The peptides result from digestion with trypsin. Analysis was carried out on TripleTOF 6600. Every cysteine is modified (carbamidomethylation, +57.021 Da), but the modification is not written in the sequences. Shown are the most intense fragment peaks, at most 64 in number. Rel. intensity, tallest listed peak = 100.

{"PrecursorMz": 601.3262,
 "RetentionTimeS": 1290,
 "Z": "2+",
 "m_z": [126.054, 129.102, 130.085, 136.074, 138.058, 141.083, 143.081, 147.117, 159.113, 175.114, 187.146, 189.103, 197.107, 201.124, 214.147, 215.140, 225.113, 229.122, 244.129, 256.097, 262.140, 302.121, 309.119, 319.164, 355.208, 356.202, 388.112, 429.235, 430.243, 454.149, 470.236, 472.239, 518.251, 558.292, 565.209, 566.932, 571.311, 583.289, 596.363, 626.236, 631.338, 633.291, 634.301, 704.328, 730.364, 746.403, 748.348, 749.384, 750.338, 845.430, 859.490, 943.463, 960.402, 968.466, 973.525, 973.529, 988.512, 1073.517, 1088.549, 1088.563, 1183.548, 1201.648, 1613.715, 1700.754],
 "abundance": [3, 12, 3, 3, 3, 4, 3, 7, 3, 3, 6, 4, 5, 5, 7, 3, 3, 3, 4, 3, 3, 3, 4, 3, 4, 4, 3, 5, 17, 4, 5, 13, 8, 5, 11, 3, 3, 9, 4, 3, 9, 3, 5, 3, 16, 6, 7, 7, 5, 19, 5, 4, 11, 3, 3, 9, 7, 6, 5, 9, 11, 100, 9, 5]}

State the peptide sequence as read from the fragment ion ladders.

The precursor m/z of 601.3262 at charge 2+ translates to a neutral mass of 1200.638 Da.

The y series goes from the C-terminus, and its starting value is water plus a proton (19.018):
y2 262.140: +243.122 = a gap (could be D + K, or R + S, in either order)
y3 319.164: +57.024 = G
y5 518.251: +199.087 = a gap (could be A + Q, in either order)
y6 631.338: +113.087 = L/I
y8 845.430: +214.092 = a gap (could be D + V, in either order)
y9 973.529: +128.099 = K
y10 1088.563: +115.034 = D
From the final y ion to the whole peptide (MH+): 113.08 = L/I

Series: b; read from: N-terminus; start: a proton (1.007):
b2 229.122: +228.115 = a gap (could be D + L/I, or E + V, in either order)
b4 472.239: +243.117 = a gap (could be D + K, or G + W, or R + S, in either order)
b5 571.311: +99.072 = V

From b 472.239, y 845.430 and the neutral mass: 115.02 = D

Sequence with mass gaps: LDKDVL<199.087>G<243.122>. Each L may be isoleucine.

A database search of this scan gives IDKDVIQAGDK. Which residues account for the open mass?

- QA: calculated 199.096, observed 199.087
- DK: calculated 243.122, observed 243.122
Total: 1200.635 Da calculated, 1200.638 Da from the precursor.

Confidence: 99%
Annotation: {"129.102": "y1-H2O", "130.085": "y1-NH3", "201.124": "a2", "229.122": "b2", "244.129": "y2-H2O", "262.140": "y2", "319.164": "y3", "472.239": "b4", "518.251": "y5", "571.311": "b5", "631.338": "y6", "845.430": "y8", "973.529": "y9", "1088.563": "y10", "1201.648": "p"}